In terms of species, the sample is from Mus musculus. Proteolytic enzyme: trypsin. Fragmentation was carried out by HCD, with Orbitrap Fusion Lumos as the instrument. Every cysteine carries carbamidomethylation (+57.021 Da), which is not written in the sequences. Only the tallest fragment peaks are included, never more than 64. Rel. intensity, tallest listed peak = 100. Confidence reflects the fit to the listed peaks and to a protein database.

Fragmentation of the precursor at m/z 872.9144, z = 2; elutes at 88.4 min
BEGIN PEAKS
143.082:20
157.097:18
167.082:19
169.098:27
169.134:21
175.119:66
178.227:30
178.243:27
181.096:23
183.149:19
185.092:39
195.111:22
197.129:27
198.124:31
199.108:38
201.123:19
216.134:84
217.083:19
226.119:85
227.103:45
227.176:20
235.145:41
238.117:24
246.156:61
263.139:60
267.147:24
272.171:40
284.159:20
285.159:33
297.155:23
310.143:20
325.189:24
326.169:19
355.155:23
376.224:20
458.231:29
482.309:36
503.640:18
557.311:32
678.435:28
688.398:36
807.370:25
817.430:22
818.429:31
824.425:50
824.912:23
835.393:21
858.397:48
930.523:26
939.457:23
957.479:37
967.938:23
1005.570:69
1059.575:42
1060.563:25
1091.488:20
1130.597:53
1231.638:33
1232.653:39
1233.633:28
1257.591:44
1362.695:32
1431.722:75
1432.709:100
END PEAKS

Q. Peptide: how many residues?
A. A total of 15 residues.

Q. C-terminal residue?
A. Arginine (R).

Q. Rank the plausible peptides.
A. SKS[Phospho]MTAELEELASIR
Confidence: 0.98

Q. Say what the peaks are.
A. 175.119 -> y1, 198.124 -> b2-H2O, 199.108 -> b2-NH3, 216.134 -> b2, 285.159 -> b3-H3PO4, 688.398 -> y6, 817.430 -> y7, 930.523 -> y8, 1059.575 -> y9, 1130.597 -> y10, 1231.638 -> y11, 1362.695 -> y12, 1431.722 -> y13-H3PO4

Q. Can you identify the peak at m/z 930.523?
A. That's y8 at m/z 930.523, in other words the last 8 residues (LEELASIR), charge 1+.